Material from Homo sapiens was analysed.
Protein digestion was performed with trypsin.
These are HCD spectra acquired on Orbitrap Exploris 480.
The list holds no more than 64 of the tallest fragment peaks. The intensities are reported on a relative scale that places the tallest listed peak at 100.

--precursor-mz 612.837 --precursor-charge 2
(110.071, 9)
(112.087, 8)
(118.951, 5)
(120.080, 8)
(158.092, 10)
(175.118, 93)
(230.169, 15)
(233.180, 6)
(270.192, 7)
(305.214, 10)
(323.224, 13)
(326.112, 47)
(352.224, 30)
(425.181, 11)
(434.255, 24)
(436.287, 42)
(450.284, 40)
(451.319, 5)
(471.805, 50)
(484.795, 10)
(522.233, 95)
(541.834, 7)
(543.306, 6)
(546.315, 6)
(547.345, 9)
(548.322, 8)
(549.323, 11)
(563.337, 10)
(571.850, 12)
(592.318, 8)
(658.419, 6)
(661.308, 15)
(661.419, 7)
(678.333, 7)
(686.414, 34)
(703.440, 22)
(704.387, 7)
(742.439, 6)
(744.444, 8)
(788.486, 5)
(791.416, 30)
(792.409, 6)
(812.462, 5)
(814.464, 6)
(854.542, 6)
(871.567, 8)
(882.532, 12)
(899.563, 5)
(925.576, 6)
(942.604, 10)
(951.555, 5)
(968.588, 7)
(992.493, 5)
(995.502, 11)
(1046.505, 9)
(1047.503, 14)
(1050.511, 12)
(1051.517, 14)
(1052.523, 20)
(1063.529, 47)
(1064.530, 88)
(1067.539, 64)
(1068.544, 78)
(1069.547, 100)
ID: [+304.2071]-EIRPVC[+47.9847]R
Estimated confidence: good, 90%
Modifications: a TMTpro tag on the N-terminus and trioxidation on C6
Chemical formula: C44[13C]7H90N14[15N]2O16S
Share of listed intensity explained: 37%
Bonds covered: 6 of 6
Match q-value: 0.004
Protein: Spliceosome RNA helicase DDX39B (DDX39B, Q13838)
Species: Homo sapiens
Order taken from the database: none
Fragment assignments:
ion	m/z
immonium R-NH3	112.087
y1-NH3	158.092
y1	175.118
whole tag	305.214
y2	326.112
y3	425.181
b1	434.255
b5^2+	450.284
y4	522.233
b2	547.345
y5-NH3	661.308
y5	678.333
b3-NH3	686.414
b3	703.440
y6	791.416
a5	871.567
b5-NH3	882.532
b5	899.563